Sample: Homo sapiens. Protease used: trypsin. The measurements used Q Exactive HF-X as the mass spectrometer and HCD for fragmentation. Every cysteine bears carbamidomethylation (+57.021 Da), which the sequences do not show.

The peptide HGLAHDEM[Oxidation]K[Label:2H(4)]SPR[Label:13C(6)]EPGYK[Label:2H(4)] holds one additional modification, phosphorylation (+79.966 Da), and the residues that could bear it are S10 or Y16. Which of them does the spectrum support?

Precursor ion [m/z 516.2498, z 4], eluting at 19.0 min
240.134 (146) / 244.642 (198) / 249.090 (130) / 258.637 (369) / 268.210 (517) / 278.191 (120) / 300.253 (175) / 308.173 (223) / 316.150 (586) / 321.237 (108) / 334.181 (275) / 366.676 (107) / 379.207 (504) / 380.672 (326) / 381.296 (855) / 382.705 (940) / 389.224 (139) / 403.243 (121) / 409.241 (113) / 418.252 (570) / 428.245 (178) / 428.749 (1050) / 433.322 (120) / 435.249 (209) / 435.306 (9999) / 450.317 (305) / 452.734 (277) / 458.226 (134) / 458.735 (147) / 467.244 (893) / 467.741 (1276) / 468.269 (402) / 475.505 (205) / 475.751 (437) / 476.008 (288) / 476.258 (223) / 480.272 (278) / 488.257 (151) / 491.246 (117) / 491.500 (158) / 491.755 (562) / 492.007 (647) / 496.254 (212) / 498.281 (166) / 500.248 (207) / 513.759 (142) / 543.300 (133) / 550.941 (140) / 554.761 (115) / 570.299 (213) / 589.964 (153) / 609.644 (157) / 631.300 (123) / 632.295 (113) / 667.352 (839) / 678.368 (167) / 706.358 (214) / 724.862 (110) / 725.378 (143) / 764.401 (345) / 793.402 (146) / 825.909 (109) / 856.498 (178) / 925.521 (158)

Site: S10. Peptide: HGLAHDEM[Oxidation]K[Label:2H(4)]S[Phospho]PR[Label:13C(6)]EPGYK[Label:2H(4)]. Looking at y7++ at 428.749, y4 at 468.269 and y7 at 856.498, the match is with S10, not with Y16.

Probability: 99%
Ion assignments: {"468.269": "y4", "856.498": "y7", "428.749": "y7++", "308.173": "b3", "379.207": "b4", "258.637": "b5++", "631.300": "b6", "316.150": "b6++", "380.672": "b7++", "925.521": "y8-H3PO4", "667.352": "y11-H3PO4++", "724.862": "y12-H3PO4++", "793.402": "y13-H3PO4++", "554.761": "b10-H3PO4++", "825.909": "b15-H3PO4++", "491.755": "p-H3PO4++++", "500.248": "p-CH4SO++++", "389.224": "PR[Label:13C(6)]E internal", "543.300": "PR[Label:13C(6)]EPG internal", "706.358": "PR[Label:13C(6)]EPGY internal", "492.007": "p-H3PO4++++ isotope"}